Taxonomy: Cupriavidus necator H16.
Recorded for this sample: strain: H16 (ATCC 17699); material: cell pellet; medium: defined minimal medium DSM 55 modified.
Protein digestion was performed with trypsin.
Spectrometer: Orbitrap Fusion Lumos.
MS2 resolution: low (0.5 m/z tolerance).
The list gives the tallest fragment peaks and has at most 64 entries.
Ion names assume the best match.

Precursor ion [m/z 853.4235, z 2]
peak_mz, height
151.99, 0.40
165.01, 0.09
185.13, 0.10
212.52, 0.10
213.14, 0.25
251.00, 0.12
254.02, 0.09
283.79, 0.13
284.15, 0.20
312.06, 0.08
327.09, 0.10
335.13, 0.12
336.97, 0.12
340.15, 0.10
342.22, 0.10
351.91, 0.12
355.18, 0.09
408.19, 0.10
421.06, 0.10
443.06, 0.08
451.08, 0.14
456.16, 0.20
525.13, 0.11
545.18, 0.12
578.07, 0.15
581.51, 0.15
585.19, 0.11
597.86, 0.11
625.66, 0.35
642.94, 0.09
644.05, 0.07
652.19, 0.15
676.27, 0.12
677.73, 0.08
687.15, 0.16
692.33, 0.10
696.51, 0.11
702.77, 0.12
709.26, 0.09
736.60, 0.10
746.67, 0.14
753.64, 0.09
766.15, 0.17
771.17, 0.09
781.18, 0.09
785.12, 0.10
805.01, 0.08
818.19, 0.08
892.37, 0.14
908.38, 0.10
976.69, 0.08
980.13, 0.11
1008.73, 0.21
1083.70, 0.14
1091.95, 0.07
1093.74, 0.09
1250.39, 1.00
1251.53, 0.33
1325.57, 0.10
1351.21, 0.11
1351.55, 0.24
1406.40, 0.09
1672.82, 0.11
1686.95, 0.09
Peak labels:
a2: 185.13
b2: 213.14
b3: 284.15
a4: 327.09
b4-H2O: 336.97
b4: 355.18
y3: 451.08
b5: 456.16
a6: 525.13
y11(2+): 625.66
y12(2+): 676.27
y7 or b10-H2O: 908.38
y11: 1250.39
y11 iso1: 1251.53
y12: 1351.55
Potential peptides:
* VIAATPASSQEEAFER (probable)
Modified residues: none
Error: +0.3 ppm
Share of listed intensity explained: 38%
Observed mass: 1704.832 Da